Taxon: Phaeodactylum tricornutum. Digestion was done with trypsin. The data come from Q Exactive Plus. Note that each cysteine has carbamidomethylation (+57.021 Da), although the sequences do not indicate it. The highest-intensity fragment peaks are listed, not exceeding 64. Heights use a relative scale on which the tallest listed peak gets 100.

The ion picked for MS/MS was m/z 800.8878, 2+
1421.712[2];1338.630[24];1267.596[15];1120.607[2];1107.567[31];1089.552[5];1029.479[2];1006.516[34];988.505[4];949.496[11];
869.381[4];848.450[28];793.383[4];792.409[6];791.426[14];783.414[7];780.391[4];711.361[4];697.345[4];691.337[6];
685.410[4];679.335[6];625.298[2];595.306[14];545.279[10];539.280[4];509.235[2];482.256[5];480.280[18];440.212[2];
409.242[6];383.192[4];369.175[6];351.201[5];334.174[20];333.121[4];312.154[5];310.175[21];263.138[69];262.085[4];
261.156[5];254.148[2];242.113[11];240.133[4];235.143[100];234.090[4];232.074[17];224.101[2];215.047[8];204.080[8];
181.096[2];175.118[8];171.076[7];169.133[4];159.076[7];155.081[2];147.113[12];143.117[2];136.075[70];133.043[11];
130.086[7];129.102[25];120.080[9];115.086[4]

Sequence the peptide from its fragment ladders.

The 2+ precursor at m/z 800.8878 corresponds to a neutral mass of 1599.761 Da.

y ladder, starting at 19.018 for water plus a proton, read from the C-terminus:
y1 147.113: +128.095 = K
y2 310.175: +163.062 = Y
y3 409.242: +99.067 = V
y4 480.280: +71.038 = A
y5 595.306: +115.026 = D
y7 791.426: +196.120 = a gap that could be P + V
y8 848.450: +57.024 = G
y9 949.496: +101.046 = T
y10 1006.516: +57.020 = G
y11 1107.567: +101.051 = T
y12 1267.596: +160.029 = C(+57.02)
y13 1338.630: +71.034 = A
From the end of the y ladder to the whole peptide (MH+): 262.14 = a gap that could be V + Y

b ions: N-terminus first, starting mass one proton (1.007):
b2 263.138: +262.131 = a gap that could be V + Y
b3 334.174: +71.036 = A

That gives <gap 262.131>ACTGTG<gap 196.120>DAVYK; these steps do not settle the rest.

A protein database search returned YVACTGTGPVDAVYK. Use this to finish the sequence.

262.131 = YV (calculated 262.132)
196.120 = PV (calculated 196.121)
Calculated mass 1599.760 Da; observed 1599.761 Da.

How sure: secure, 99%
What each peak is:
| m/z | ion |
|---|---|
| 129.102 | y1-H2O |
| 130.086 | y1-NH3 |
| 133.043 | imm C(cam) |
| 136.075 | imm Y |
| 147.113 | y1 |
| 155.081 | int. GP |
| 159.076 | int. TG |
| 204.080 | int. AC-CO |
| 232.074 | int. AC |
| 234.090 | int. CT-CO |
| 235.143 | a2 |
| 254.148 | int. GPV |
| 262.085 | int. CT |
| 263.138 | b2 |
| 310.175 | y2 |
| 312.154 | int. PVD |
| 333.121 | int. ACT |
| 334.174 | b3 |
| 369.175 | int. GPVD |
| 383.192 | int. PVDA |
| 409.242 | y3 |
| 480.280 | y4 |
| 482.256 | int. PVDAV |
| 545.279 | y11-H2O++ |
| 595.306 | y5 |
| 625.298 | y12-H2O++ |
| 791.426 | y7 |
| 848.450 | y8 |
| 949.496 | y9 |
| 988.505 | y10-H2O |
| 1006.516 | y10 |
| 1089.552 | y11-H2O |
| 1107.567 | y11 |
| 1267.596 | y12 |
| 1338.630 | y13 |